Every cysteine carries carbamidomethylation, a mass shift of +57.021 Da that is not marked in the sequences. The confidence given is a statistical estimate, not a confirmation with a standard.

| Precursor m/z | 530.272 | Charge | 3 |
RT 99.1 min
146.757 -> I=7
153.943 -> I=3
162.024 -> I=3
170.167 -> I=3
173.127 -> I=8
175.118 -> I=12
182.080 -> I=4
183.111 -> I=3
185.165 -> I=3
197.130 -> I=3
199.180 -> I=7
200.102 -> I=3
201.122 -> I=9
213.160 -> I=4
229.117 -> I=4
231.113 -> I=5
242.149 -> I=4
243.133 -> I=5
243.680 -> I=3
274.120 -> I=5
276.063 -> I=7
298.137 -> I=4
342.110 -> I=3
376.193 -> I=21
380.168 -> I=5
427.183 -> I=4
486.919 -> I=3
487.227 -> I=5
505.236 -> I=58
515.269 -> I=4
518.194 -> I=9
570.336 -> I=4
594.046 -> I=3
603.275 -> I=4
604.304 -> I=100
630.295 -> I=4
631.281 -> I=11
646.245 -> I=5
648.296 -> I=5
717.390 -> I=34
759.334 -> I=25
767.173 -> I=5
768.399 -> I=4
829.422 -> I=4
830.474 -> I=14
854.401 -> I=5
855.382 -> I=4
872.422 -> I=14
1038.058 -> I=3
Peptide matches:
1. LEDCLQLLVESNR [firm, 99%]
Modifications: only the fixed ones; Formula: C66H113N19O24S; Calculated mass: 1587.7927 Da; Observed mass: 1587.794 Da; Order not fixed by the main ion series: L1-E2, D3-C4, S11-N12
Fragment assignments:
  604.304 y5
  505.236 y4
  717.390 y6
  759.334 b6
  376.193 y3
  830.474 y7
  872.422 b7
  175.118 y1
  631.281 b5
  518.194 b4
  201.122 internal-VE-CO
  276.063 internal-DC
  854.401 b7-H2O
  487.227 y4-H2O
  274.120 internal-CL
  243.133 b2
  855.382 b7-NH3
  242.149 internal-LQ
  229.117 internal-VE
  213.160 internal-LV
  185.165 internal-LV-CO

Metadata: The sample was sourced from Arabidopsis thaliana. The proteins had been digested by trypsin.